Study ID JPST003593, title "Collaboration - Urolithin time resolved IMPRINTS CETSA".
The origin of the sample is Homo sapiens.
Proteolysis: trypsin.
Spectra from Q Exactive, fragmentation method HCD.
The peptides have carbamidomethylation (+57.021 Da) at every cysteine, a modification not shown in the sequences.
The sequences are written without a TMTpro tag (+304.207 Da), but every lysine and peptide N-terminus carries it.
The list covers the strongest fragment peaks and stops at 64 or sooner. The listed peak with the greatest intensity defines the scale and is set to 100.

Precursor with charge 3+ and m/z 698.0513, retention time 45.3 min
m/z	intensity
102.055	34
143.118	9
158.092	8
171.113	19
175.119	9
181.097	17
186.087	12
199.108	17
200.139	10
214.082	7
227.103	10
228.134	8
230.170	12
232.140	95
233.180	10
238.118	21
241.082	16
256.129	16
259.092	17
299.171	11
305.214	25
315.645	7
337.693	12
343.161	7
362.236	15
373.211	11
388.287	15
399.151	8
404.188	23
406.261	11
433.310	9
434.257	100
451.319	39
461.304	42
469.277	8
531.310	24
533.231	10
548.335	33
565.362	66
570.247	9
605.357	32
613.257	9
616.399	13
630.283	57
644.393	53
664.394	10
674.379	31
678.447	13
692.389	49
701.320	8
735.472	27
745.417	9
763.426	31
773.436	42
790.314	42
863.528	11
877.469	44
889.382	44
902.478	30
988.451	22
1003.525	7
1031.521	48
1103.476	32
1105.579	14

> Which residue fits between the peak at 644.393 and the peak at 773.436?
Observed difference: 129.043. Matching residue: glutamate (E). Residue mass: 129.043.

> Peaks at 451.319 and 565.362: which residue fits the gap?
They sit 114.043 apart, and that matches asparagine (N) (residue mass 114.043).

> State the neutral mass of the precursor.
(m/z − 1.00728) × 3 = 2091.132 Da.

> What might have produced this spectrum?
EPIEEEPTGAGLNK
Match confidence: firm

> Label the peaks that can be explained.
102.06 imm(E)
186.09 GAG internal
238.12 PTG-H2O internal
256.13 PTG internal
299.17 GAGL internal
305.21 cleaved tag
406.26 a1
433.31 y1-H2O
434.26 b1
451.32 y1
531.31 b2
548.34 y2-NH3
565.36 y2
616.40 a3
644.39 b3
678.45 y3
735.47 y4
773.44 b4
863.53 y6
902.48 b5
1003.53 a6
1031.52 b6

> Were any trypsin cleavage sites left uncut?
None present.

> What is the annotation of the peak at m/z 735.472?
Ion y4 is the peak at m/z 735.472: the last 4 residues (GLNK), charge 1+.